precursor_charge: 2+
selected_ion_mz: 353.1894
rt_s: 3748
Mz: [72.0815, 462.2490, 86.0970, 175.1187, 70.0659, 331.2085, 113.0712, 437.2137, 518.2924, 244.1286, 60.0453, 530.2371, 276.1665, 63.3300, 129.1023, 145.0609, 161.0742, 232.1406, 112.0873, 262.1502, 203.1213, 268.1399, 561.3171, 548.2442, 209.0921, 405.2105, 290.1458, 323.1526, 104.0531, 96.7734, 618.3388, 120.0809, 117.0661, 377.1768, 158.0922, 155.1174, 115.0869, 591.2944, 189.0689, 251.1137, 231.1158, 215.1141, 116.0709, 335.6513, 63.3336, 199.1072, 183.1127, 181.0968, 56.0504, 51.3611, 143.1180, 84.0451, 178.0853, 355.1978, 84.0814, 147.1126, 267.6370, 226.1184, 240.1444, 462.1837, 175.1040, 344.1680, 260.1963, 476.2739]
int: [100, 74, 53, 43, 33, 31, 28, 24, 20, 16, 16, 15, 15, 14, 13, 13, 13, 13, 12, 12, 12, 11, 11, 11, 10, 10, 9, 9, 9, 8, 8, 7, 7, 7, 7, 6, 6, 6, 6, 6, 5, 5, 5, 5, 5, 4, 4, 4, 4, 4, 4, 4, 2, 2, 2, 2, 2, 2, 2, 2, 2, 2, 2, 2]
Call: SGVMVGR (99%)
PTMs: none
Calculated monoisotopic mass: 704.3639 Da
Precursor mass error: +0.4 ppm
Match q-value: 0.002
Observed mass: 704.364 Da
Residues whose order the peaks leave open: none
Assigned peaks:
y1 175.1187
y2 232.1406
y3 331.2085
y4 462.2490
y5 561.3171
y6 618.3388
b2 145.0609
b3 244.1286
y1-NH3 158.0922
y2-NH3 215.1141
b3-H2O 226.1184
a1 60.0453
a2 117.0661
int VM-CO 203.1213
int VM 231.1158
Imm-V 72.0815
Imm-M 104.0531
Imm-R-NH3 112.0873

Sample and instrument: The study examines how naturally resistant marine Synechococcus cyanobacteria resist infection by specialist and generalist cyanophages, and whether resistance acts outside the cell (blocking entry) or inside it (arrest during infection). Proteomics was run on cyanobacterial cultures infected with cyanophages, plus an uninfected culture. Peptides were generated by digestion with trypsin. These are HCD spectra acquired on Q Exactive.